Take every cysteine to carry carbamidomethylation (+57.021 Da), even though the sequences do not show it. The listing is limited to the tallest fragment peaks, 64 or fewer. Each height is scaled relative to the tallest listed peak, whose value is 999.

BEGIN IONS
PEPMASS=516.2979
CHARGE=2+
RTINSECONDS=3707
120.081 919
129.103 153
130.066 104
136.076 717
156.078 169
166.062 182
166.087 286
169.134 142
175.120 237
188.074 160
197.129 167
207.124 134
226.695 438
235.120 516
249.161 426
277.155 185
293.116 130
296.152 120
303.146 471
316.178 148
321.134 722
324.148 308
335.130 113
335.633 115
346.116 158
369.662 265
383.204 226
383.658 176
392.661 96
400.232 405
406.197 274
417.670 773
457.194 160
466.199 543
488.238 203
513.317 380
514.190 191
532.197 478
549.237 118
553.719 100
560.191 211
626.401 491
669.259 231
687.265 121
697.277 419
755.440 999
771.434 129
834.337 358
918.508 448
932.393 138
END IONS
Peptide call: IYEILPQR, 99%
Modified residues: none; Chemical formula: C48H78N12O13; Precursor mass error: +0.1 ppm; Share of listed intensity explained: 32%; Bond coverage: 6 of 7; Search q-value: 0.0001; From protein: CXXC-type zinc finger protein 1 (CXXC1, Q9P0U4); Location: 404-411; Precursor neutral mass: 1030.581 Da; Residues whose order the peaks leave open: P6-Q7
Peak labels:
755.44  y6
136.08  imm. Y
626.40  y5
918.51  y7
249.16  a2
400.23  y3
513.32  y4
406.20  b3
175.12  y1
383.20  y3-NH3
277.16  b2

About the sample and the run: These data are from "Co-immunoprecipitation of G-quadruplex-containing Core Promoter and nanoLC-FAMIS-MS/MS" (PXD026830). Species of origin: Homo sapiens. Sample conditions: strain: HEK293T; material: nuclear extract; extract: pull-down with biotinylated G4-containing core promoter DNA; treatment: vehicle (DMSO). Protease for the digest: trypsin. The peptide ions were fragmented by HCD; the mass spectrometer was Orbitrap Exploris 480.